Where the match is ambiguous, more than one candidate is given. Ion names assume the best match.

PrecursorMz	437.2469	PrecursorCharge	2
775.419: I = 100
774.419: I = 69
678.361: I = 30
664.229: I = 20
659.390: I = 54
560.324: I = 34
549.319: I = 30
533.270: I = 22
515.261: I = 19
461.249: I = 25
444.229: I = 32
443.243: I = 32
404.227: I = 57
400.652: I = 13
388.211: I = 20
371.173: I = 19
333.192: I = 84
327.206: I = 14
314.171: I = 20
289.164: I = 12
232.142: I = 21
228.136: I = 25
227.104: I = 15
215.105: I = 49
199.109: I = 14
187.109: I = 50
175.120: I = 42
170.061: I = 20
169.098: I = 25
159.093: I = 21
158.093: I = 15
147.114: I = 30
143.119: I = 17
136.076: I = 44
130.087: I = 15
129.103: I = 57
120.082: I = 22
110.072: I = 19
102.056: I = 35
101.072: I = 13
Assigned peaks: 101.072 is imm. Q, 129.103 is y1-H2O, 130.087 is y1-NH3, 147.114 is y1, 159.093 is imm. W, 187.109 is a2, 215.105 is b2, 314.171 is b3, 327.206 is int. VVQ, 333.192 is y2, 443.243 is y3-H2O, 444.229 is y3-NH3, 461.249 is y3, 560.324 is y4, 659.390 is y5, 774.419 is y6
Match: VDVVQWK, probability 0.99
Elemental formula: C41H64N10O11; Calculated monoisotopic mass: 872.4756 Da; Share of listed intensity explained: 48%; Backbone bonds with an ion: 6 of 6; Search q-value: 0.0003; Protein match: ATPase synthesis protein 25, mitochondrial (ATP25, Q03153); Species: Saccharomyces cerevisiae

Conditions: The biological source of the sample is Saccharomyces cerevisiae. The proteins were cleaved with trypsin. The technique used to fragment the peptides was HCD.